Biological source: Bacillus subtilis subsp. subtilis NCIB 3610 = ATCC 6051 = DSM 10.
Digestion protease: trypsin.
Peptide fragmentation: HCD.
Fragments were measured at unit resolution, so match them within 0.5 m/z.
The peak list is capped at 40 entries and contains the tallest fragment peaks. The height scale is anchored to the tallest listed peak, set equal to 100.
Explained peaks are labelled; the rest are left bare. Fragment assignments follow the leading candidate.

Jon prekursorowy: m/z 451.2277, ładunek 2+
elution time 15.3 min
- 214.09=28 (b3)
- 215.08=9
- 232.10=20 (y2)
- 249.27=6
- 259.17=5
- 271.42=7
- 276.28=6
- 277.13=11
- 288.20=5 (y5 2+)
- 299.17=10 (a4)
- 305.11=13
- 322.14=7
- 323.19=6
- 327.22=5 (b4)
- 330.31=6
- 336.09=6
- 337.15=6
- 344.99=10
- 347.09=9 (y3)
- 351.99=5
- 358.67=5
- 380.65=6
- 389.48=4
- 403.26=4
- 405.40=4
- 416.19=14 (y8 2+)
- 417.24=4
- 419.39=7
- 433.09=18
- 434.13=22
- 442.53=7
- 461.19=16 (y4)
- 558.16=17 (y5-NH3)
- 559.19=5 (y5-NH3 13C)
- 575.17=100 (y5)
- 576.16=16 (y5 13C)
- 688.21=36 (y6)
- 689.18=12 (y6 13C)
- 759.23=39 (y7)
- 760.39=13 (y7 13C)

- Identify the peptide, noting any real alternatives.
  AAAINNDGR
Confidence in the match: 0.99

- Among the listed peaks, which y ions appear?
  y2, y3, y4, y5, y6, y7 and y8.

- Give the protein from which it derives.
  Polyketide synthase PksL (pksL, Q05470), residues 4327 to 4335.

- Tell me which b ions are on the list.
  b3 and b4.